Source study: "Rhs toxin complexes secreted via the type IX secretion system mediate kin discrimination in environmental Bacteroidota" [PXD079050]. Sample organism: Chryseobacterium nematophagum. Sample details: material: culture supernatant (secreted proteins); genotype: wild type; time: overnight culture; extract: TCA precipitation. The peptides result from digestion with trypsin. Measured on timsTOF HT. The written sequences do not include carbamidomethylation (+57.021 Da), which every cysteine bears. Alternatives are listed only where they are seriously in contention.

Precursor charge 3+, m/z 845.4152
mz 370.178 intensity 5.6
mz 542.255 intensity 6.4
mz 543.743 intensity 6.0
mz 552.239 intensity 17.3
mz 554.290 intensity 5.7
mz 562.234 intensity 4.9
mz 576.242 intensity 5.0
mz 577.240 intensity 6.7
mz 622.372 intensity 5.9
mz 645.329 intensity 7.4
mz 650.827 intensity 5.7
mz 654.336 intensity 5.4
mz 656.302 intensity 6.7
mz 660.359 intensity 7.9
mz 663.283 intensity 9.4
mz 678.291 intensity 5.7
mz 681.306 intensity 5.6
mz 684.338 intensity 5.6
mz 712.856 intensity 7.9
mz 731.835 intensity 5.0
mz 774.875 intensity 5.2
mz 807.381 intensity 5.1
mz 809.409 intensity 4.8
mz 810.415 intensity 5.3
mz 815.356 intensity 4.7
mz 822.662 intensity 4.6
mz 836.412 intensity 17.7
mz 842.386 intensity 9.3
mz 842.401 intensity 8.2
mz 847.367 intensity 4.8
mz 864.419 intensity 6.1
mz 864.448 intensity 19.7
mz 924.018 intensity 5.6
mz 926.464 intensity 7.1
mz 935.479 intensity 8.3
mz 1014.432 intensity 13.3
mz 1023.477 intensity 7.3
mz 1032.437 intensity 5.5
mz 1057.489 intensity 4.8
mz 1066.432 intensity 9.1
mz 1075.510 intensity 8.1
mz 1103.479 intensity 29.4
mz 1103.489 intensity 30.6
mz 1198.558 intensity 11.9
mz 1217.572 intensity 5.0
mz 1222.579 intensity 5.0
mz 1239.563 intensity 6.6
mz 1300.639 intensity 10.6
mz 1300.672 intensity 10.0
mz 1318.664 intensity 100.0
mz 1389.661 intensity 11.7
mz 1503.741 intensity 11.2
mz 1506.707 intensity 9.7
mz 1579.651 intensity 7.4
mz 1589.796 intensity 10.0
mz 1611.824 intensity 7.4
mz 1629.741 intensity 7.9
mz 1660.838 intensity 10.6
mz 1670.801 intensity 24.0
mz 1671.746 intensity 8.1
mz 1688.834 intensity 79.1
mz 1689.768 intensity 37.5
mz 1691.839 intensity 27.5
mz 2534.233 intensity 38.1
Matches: {"TCSVNTPTGNAIPTANAGADYTIPK": "fairly confident, 90%"}
Modified residues: only the fixed ones
Mass error: +4.7 ppm
Cleavages seen: 7 of 24
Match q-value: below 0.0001
Order not fixed by the main ion series: T1-N5, P7-N10, P13-N16, G18-K25
Peak identities: 1318.664 [y13] | 2534.233 [p] | 1103.479 [b11] | 1670.801 [b17] | 864.448 [y8] | 1014.432 [b10-H2O] | 1198.558 [b12-H2O] | 1300.639 [y13-H2O] | 663.283 [b6] | 935.479 [y9] | 650.827 [y13-H2O²⁺] | 554.290 [internal PTGNAI] | 1032.437 [b10] | 562.234 [b5]